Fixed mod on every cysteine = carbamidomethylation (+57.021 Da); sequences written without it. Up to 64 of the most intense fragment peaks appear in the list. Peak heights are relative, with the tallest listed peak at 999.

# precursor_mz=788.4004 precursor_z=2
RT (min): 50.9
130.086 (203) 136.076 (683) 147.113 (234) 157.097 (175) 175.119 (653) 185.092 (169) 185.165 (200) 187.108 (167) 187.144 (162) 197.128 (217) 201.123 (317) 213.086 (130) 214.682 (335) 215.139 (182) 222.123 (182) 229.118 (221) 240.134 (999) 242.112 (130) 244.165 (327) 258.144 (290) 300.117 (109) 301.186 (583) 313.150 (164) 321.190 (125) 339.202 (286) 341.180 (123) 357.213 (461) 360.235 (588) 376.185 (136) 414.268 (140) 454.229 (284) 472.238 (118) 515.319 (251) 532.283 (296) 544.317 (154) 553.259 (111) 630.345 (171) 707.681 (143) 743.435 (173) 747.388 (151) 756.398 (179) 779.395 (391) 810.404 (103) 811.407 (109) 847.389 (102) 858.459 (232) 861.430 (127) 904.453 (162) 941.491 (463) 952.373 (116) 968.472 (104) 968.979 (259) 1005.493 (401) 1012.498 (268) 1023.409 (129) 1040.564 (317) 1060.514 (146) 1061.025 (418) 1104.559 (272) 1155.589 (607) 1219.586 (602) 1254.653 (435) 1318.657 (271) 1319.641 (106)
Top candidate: EKVDVM[+15.9949]DLDTIGPK, 99%
Chemical formula: C67H114N16O25S; Theoretical neutral mass: 1574.7862 Da; Matched intensity: 52%; Cleavages seen: 12 of 13; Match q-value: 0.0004; Stretches of unproven order: E1-K2
Annotated peaks:
147.113: y1
244.165: y2
301.186: y3
414.268: y4
515.319: y5
630.345: y6
743.435: y7
858.459: y8
1005.493: y9
1104.559: y10
1219.586: y11
1318.657: y12
258.144: b2
357.213: b3
472.238: b4
130.086: y1-NH3
941.491: y9-CH4SO
1040.564: y10-CH4SO
1155.589: y11-CH4SO
1254.653: y12-CH4SO
240.134: b2-H2O
339.202: b3-H2O
454.229: b4-H2O
756.398: precursor-CH4SO++
779.395: precursor-H2O++

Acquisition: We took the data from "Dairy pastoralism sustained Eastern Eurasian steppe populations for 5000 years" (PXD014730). Recorded for this sample: organism: Homo sapiens (ancient); material: dental calculus; extract: demineralized, SP3 protein extraction. Protein digestion was performed with trypsin. Data acquired on Q Exactive.